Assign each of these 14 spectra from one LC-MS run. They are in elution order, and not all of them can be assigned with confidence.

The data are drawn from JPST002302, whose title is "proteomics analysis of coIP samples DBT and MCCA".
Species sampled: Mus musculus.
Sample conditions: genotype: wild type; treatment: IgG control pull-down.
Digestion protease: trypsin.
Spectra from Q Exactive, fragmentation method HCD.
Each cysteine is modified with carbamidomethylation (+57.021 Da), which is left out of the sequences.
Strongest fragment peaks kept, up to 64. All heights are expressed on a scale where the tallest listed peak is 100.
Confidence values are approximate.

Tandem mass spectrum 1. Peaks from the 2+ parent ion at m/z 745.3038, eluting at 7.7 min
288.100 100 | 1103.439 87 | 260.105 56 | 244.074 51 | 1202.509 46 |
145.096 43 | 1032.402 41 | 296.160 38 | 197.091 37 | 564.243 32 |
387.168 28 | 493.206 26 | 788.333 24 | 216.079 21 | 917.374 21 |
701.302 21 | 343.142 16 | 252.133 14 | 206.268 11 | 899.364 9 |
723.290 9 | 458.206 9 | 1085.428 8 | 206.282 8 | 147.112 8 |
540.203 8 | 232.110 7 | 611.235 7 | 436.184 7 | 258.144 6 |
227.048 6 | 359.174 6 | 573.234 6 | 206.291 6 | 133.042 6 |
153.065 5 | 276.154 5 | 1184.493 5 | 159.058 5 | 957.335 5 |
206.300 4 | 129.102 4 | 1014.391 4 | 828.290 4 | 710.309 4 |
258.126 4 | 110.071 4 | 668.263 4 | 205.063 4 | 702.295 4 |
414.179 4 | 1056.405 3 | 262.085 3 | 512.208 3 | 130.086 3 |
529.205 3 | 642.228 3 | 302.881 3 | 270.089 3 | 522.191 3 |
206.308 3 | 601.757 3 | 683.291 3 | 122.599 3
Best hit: (+26.02)-TCVADESHAGCEK (probable, 85%); else something else (unlikely, 15%)
Explained intensity: 62%
Fragment annotation: b2+ (288.100); y10+ (1103.439); a2+ (260.105); y11+ (1202.509); y9+ (1032.402); y5+ (564.243); b3+ (387.168); y4+ (493.206); y7+ (788.333); y8+ (917.374); y6+ (701.302); y8-H2O+ (899.364); b4+ (458.206); y10-H2O+ (1085.428); y1+ (147.112); y3+ (436.184); y2-H2O+ (258.144); a3+ (359.174); b5+ (573.234); C(cam) immonium (133.042); y2+ (276.154); y11-H2O+ (1184.493); y1-H2O+ (129.102); y9-H2O+ (1014.391); H immonium (110.071); y1-NH3+ (130.086); b2-H2O+ (270.089); y11++ (601.757); y6-H2O+ (683.291)

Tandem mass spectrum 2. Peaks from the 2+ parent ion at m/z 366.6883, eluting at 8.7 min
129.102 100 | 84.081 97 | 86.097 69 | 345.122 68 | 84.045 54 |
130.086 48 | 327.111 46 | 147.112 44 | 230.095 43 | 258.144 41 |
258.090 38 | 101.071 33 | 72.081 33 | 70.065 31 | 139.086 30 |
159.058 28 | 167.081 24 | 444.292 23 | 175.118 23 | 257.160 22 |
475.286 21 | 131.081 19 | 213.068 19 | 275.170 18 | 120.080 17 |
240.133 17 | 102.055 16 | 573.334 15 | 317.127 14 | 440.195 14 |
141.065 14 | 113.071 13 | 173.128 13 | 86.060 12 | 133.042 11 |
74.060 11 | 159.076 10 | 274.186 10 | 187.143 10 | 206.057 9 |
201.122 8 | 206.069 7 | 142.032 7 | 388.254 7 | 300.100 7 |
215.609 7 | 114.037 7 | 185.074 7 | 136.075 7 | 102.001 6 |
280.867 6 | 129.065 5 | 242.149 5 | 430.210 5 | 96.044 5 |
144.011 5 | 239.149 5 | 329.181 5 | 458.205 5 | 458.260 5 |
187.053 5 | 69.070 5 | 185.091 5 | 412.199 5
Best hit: (+26.02)-TGCIGAK (probable, 90%)
Explained intensity: 50%
Fragment annotation: y1-H2O+ (129.102); K-NH3 immonium (84.081); L/I immonium (86.097); b3+ (345.122); y1-NH3+ (130.086); b3-H2O+ (327.111); y1+ (147.112); y3-NH3+ (258.144); b2-H2O+ (167.081); y3-H2O+ (257.160); y3+ (275.170); a3+ (317.127); b4-H2O+ (440.195); C(cam) immonium (133.042); T immonium (74.060); y2-NH3+ (201.122); y4+ (388.254); int(IGA) (242.149); a4+ (430.210); b4+ (458.205); b2+ (185.091)

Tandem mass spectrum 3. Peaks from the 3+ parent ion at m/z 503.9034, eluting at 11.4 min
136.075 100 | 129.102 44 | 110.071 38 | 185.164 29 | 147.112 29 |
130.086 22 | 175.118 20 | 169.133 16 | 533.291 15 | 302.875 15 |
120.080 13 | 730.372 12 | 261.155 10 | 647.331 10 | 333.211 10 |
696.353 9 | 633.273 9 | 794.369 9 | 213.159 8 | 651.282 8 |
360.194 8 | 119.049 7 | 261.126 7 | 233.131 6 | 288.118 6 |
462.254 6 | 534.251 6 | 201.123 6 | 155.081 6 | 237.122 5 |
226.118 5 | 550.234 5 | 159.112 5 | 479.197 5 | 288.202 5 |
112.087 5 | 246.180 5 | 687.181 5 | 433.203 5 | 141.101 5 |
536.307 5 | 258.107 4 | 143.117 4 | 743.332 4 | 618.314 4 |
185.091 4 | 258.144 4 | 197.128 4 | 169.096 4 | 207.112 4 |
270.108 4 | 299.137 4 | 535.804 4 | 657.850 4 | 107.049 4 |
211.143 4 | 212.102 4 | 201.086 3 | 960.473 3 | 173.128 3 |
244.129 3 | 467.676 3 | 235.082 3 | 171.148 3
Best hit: (+42.01)-ANNHATYYAESVK (probable, 85%); else something else (unlikely, 15%)
Explained intensity: 51%
Fragment annotation: Y immonium (136.075); y1-H2O+ (129.102); H immonium (110.071); y1+ (147.112); y1-NH3+ (130.086); y5+ (533.291); y3+ (333.211); y6+ (696.353); b6-H2O+ (633.273); b6+ (651.282); int(AES) (288.118); y4+ (462.254); b5+ (550.234); b4+ (479.197); y2+ (246.180); y5-H2O++ (258.144); int(AES-H2O) (270.108); int(AE) (201.086)

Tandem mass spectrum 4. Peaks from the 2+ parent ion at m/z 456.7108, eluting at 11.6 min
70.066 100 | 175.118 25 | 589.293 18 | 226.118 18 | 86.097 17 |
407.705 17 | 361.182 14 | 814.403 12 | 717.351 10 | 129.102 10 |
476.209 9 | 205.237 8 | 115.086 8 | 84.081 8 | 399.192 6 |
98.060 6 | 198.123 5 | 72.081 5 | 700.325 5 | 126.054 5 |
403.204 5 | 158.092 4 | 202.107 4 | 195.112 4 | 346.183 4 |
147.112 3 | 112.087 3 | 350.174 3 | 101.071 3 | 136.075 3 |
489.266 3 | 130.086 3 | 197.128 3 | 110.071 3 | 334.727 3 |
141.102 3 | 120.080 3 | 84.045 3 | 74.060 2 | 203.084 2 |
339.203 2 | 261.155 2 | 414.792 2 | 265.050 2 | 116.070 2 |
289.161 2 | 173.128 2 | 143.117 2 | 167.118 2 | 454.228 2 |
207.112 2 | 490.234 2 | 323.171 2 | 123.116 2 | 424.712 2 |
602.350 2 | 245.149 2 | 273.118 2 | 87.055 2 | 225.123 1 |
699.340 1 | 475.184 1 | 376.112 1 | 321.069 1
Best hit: M(+15.99)M(+31.99)LDLNK (possible, 40%); else something else (possible, 60%)
Fragment annotation: L/I immonium (86.097); y1-H2O+ (129.102); K-NH3 immonium (84.081); y1+ (147.112); y4+ (489.266); y1-NH3+ (130.086); y2+ (261.155); p-CH4SO++ (424.712); y5+ (602.350); N immonium (87.055); b4-CH4SO+ (475.184)

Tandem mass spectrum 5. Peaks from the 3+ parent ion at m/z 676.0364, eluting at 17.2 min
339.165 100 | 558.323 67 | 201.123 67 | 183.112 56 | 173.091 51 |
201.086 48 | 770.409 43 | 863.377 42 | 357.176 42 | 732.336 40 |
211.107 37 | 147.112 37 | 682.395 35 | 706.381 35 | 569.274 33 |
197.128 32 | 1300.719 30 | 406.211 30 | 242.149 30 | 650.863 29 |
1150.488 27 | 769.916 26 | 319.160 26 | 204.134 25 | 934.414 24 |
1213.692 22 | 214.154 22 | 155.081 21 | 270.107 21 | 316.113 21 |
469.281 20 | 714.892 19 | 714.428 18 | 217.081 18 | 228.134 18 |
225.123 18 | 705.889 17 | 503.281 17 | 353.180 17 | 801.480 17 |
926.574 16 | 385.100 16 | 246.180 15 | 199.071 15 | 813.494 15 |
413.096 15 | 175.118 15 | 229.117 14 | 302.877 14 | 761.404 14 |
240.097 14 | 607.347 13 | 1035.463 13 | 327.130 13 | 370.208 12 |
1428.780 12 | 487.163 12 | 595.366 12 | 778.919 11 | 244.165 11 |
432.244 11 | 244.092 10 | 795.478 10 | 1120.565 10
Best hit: QVQLQQSDAELVKPGASVK picked at isotope +1 (likely, 80%); else Q(+0.98)VQLQQSDAELVKPGASVK (unlikely, 10%)
Fragment annotation (best match): b3-NH3+ (339.165); y6+ (558.323); y15-NH3++ (770.409); b2-NH3+ (211.107); y1+ (147.112); y14-NH3++ (706.381); y13+ (1300.719); y13++ (650.863); y15-H2O++ (769.916); y12+ (1213.692); int(DAE) (316.113); b4+ (469.281); y14++ (714.892); b2+ (228.134); y14-H2O++ (705.889); y2+ (246.180); y12++ (607.347); int(QLQ) (370.208); y14+ (1428.780); y15++ (778.919)

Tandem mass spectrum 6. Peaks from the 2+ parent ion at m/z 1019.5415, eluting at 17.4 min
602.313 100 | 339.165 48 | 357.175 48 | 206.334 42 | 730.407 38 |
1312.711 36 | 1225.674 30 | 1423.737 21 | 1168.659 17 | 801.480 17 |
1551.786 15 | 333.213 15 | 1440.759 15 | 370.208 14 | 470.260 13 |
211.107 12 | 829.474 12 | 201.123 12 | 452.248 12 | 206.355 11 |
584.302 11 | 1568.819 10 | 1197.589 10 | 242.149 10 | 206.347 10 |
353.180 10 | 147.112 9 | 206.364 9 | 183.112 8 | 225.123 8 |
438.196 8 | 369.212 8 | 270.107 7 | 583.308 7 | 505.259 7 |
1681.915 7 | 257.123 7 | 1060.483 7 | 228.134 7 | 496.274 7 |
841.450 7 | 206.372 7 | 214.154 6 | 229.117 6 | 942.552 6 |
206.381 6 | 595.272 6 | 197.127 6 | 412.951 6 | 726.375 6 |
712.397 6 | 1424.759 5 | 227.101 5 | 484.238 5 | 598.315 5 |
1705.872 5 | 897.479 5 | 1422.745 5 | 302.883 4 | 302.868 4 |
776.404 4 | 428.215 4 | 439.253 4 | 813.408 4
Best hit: EVQLQQSGPELVKPGDSVK (confident, 99%)
Explained intensity: 73%
Cleavage: one end was not made by the enzyme
Fragment annotation: y6+ (602.313); b3-H2O+ (339.165); b3+ (357.175); y7+ (730.407); y13+ (1312.711); y12+ (1225.674); y14-NH3+ (1423.737); y11+ (1168.659); y15-NH3+ (1551.786); y3+ (333.213); y14+ (1440.759); int(QLQ) (370.208); b4+ (470.260); b2-H2O+ (211.107); y8+ (829.474); a2+ (201.123); b4-H2O+ (452.248); y6-H2O+ (584.302); y15+ (1568.819); int(QL) (242.149); y1+ (147.112); int(PGD) (270.107); y5+ (505.259); y16+ (1681.915); int(QQ) (257.123); int(VQ) (228.134); y16++ (841.450); int(QL-CO) (214.154); b2+ (229.117); y9+ (942.552); b6+ (726.375); y7-H2O+ (712.397); int(PE) (227.101); b5+ (598.315); b16+ (1705.872); y14-H2O+ (1422.745); y15-NH3++ (776.404); int(PELV) (439.253); b7+ (813.408)

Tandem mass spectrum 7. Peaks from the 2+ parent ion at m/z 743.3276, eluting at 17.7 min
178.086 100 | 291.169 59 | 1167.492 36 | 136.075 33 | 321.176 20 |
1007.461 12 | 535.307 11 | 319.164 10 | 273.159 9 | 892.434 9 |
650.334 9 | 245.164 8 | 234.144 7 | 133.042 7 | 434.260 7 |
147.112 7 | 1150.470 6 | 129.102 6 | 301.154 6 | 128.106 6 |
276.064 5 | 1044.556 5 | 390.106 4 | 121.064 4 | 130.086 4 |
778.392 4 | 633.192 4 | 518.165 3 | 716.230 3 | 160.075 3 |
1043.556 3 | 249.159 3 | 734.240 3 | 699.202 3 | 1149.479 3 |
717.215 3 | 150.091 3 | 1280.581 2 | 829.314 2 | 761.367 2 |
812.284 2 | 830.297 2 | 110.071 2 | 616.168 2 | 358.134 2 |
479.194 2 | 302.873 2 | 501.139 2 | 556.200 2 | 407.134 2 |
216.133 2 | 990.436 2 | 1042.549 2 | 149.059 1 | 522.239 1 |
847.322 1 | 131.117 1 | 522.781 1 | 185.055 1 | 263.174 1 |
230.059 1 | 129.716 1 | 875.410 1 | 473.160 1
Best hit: (+42.01)-YICDNQDTISSK (likely, 70%); else something else (unlikely, 30%)
Fragment annotation: a1+ (178.086); a2+ (291.169); y10+ (1167.492); Y immonium (136.075); y3+ (321.176); y9+ (1007.461); y5+ (535.307); b2+ (319.164); y8+ (892.434); y6+ (650.334); y2+ (234.144); C(cam) immonium (133.042); y4+ (434.260); y1+ (147.112); y10-NH3+ (1150.470); y1-H2O+ (129.102); b2-H2O+ (301.154); int(CD) (276.064); int(CDN) (390.106); y1-NH3+ (130.086); y7+ (778.392); int(CDNQ) (518.165); y10-H2O+ (1149.479); y11+ (1280.581); y7-NH3+ (761.367); int(DNQ) (358.134); b3+ (479.194); y2-H2O+ (216.133); y9-NH3+ (990.436); y8-NH3+ (875.410); int(DNQD) (473.160)

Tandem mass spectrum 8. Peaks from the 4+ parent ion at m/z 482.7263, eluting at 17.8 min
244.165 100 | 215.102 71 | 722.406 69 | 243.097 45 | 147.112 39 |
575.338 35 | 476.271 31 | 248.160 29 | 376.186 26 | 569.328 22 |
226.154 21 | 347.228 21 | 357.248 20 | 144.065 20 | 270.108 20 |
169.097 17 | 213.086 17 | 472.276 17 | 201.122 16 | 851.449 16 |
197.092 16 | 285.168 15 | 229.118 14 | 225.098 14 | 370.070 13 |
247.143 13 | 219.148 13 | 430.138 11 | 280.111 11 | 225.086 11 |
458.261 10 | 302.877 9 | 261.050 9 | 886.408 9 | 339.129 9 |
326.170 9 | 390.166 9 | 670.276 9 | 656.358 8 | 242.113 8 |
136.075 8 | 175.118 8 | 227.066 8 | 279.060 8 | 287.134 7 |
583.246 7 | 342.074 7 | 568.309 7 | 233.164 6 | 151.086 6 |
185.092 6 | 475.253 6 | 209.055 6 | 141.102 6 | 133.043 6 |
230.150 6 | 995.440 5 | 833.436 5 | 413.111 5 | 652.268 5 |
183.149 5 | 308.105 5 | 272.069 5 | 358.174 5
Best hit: (+26.02)-NECFLSHKDDSPDLPK (probable, 85%); else something else (unlikely, 15%)
Explained intensity: 30%
Fragment annotation: y2+ (244.165); y1+ (147.112); y5+ (569.328); y2-H2O+ (226.154); y3+ (357.248); b2+ (270.108); y4+ (472.276); y5++ (285.168); b3+ (430.138); y8+ (886.408); int(PDL) (326.170); y6+ (656.358); a2+ (242.113); C(cam) immonium (133.043); b3-NH3+ (413.111)

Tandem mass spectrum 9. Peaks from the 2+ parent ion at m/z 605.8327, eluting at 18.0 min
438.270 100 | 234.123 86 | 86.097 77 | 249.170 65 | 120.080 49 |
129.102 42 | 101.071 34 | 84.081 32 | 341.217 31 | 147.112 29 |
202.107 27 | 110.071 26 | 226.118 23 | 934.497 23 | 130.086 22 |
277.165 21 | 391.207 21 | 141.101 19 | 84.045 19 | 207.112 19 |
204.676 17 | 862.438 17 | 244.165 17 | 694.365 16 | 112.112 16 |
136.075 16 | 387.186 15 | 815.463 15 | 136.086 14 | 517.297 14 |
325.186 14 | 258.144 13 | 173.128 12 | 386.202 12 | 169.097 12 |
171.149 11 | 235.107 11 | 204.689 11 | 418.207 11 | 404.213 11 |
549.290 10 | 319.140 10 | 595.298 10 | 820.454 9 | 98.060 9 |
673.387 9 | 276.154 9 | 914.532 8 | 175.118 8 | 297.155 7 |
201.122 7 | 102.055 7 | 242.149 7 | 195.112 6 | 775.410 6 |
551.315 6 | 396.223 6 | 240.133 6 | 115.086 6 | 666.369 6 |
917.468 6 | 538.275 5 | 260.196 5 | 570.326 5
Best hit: (+26.02)-IHNFGVIQEK (probable, 85%); else something else (unlikely, 15%)
Explained intensity: 55%
Fragment annotation: L/I immonium (86.097); a2+ (249.170); F immonium (120.080); y1-H2O+ (129.102); Q immonium (101.071); K-NH3 immonium (84.081); int(VIQ) (341.217); y1+ (147.112); H immonium (110.071); y8+ (934.497); y1-NH3+ (130.086); b2+ (277.165); b3+ (391.207); E-H2O immonium (84.045); b6+ (694.365); a1+ (112.112); y3-NH3+ (387.186); y4+ (517.297); y2-H2O+ (258.144); y3-H2O+ (386.202); int(NFGV) (418.207); y3+ (404.213); int(NFG) (319.140); b5+ (595.298); y7+ (820.454); y6+ (673.387); y2+ (276.154); E immonium (102.055); a6+ (666.369); y8-NH3+ (917.468); b4+ (538.275)

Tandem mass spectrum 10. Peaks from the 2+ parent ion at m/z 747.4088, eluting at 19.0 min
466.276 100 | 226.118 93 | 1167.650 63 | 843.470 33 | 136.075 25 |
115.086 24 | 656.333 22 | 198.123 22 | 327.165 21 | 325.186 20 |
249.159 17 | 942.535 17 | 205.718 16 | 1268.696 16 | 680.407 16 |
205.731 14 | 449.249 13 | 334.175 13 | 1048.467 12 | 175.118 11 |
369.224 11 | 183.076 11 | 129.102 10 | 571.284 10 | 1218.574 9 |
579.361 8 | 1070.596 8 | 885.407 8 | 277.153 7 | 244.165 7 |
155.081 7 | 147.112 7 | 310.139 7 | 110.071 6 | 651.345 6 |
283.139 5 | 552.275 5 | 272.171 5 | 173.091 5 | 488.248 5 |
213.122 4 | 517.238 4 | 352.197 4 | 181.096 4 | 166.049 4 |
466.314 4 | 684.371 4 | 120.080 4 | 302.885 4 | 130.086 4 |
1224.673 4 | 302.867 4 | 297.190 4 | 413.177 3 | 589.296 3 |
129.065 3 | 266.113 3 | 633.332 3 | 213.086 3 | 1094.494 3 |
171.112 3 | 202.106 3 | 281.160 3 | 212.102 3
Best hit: (+26.02)-AQTPQVYTIPPPR (probable, 85%); else something else (unlikely, 15%)
Explained intensity: 65%
Fragment annotation: y4+ (466.276); b2+ (226.118); y10+ (1167.650); y7+ (843.470); Y immonium (136.075); a2+ (198.123); b3+ (327.165); int(PQV) (325.186); y8+ (942.535); y11+ (1268.696); y6+ (680.407); y4-NH3+ (449.249); y1+ (175.118); y3+ (369.224); y5+ (579.361); y9+ (1070.596); b3-NH3+ (310.139); b6+ (651.345); b5+ (552.275); y2+ (272.171); int(PQVY) (488.248); y3-NH3+ (352.197); int(PQVYT) (589.296); b6-H2O+ (633.332)

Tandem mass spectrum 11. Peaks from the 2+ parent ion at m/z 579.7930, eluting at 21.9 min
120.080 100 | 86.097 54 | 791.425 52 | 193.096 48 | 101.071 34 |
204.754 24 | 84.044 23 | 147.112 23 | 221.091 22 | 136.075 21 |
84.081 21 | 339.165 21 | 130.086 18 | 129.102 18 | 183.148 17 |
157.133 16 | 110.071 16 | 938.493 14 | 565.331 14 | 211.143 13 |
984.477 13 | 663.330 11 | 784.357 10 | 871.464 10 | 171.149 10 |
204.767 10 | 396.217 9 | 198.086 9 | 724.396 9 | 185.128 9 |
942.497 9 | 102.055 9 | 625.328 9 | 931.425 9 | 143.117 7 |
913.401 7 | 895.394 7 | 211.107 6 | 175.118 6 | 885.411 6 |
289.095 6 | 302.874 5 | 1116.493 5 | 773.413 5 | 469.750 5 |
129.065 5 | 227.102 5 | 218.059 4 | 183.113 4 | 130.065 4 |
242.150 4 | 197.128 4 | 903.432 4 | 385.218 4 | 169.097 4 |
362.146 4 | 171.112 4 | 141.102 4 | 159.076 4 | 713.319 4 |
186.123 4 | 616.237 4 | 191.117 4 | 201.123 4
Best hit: GYFPEPVTVK plus a sodium ion in place of a proton (+21.982 Da), site not determined (probable, 90%)
Fragment annotation: F immonium (120.080); y7+ (791.425); a2+ (193.096); y1+ (147.112); b2+ (221.091); Y immonium (136.075); K-NH3 immonium (84.081); y1-NH3+ (130.086); y1-H2O+ (129.102); y8+ (938.493); y7++ (396.217); b8+ (913.401); b8-H2O+ (895.394); a8+ (885.411); y7-H2O+ (773.413); y8++ (469.750); b5+ (616.237)

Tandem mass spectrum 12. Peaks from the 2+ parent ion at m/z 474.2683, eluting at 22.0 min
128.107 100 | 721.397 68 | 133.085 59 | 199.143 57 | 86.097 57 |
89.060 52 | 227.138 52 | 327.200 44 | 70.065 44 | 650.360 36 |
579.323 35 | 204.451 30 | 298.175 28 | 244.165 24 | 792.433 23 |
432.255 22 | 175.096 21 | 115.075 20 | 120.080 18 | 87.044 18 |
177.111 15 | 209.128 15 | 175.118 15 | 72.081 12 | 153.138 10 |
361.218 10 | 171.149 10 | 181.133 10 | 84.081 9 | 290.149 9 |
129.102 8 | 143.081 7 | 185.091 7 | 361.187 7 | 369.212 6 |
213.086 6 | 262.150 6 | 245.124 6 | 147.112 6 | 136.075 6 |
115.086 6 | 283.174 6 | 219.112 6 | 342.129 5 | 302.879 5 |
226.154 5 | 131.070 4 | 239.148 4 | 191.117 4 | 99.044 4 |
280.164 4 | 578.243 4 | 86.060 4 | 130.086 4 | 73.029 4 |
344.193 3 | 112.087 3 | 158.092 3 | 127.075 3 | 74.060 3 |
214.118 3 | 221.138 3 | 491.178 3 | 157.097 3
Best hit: (+42.01)-LAAAFAVSR (likely, 80%); else something else (unlikely, 20%)
Fragment annotation: a1+ (128.107); y7+ (721.397); a2+ (199.143); L/I immonium (86.097); b2+ (227.138); y6+ (650.360); y5+ (579.323); b3+ (298.175); y8+ (792.433); y4+ (432.255); F immonium (120.080); b2-H2O+ (209.128); y1+ (175.118); V immonium (72.081); y3+ (361.218); int(AAF) (290.149); int(AA) (143.081); int(AAAF) (361.187); b4+ (369.212); y2+ (262.150); y2-NH3+ (245.124); int(AA-CO) (115.086); int(AF) (219.112); int(AF-CO) (191.117); b3-H2O+ (280.164); y3-NH3+ (344.193); R-NH3 immonium (112.087); y1-NH3+ (158.092); int(AAA) (214.118)

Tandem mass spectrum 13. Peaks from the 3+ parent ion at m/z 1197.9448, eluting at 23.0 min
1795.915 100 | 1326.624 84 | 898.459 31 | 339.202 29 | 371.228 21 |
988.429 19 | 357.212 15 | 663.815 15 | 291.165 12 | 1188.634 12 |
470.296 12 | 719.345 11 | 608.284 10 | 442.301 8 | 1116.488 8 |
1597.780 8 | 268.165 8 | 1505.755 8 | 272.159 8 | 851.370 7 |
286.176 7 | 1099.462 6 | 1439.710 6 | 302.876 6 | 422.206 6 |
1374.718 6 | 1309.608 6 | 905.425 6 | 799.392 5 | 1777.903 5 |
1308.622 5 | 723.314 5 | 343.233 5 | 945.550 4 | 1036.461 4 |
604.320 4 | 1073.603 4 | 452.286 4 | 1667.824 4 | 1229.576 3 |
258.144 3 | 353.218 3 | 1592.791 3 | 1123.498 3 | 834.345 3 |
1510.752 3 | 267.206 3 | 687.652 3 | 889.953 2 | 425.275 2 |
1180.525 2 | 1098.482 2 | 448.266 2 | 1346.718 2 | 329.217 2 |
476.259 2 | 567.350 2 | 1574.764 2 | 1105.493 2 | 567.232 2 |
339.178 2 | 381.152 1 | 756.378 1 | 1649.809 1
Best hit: unassigned

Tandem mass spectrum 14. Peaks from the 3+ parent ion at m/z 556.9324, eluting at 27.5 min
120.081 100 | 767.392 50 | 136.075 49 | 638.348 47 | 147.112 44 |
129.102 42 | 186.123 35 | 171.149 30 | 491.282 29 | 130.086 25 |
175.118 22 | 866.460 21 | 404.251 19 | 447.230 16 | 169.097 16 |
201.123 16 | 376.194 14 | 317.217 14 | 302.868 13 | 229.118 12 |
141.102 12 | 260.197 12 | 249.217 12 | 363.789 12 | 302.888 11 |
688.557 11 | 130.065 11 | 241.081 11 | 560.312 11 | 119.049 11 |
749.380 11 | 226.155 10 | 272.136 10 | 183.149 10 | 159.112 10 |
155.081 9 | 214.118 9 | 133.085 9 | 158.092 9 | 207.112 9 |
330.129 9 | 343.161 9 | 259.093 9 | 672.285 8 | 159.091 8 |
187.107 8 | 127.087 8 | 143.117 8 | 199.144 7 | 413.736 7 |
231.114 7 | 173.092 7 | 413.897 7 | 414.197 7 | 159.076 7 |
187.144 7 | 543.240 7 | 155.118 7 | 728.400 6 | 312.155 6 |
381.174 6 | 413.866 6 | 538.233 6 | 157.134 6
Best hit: NVQ(+0.98)AEEMVEFSSGLK (likely, 75%); else N(+0.98)VQAEEMVEFSSGLK (unlikely, 25%)
Fragment annotation (best match): F immonium (120.081); y7+ (767.392); y6+ (638.348); y1+ (147.112); y1-H2O+ (129.102); a2+ (186.123); y5+ (491.282); y1-NH3+ (130.086); y8+ (866.460); y4+ (404.251); int(VQ(+0.98)-CO) (201.123); y3+ (317.217); int(VQ(+0.98)) (229.118); y2+ (260.197); int(EE-H2O) (241.081); y7-H2O+ (749.380); y3++ (159.112); b2+ (214.118); int(Q(+0.98)AE) (330.129); b3+ (343.161); int(EE) (259.093); b6+ (672.285); int(MV) (231.114); b4+ (414.197); b5+ (543.240)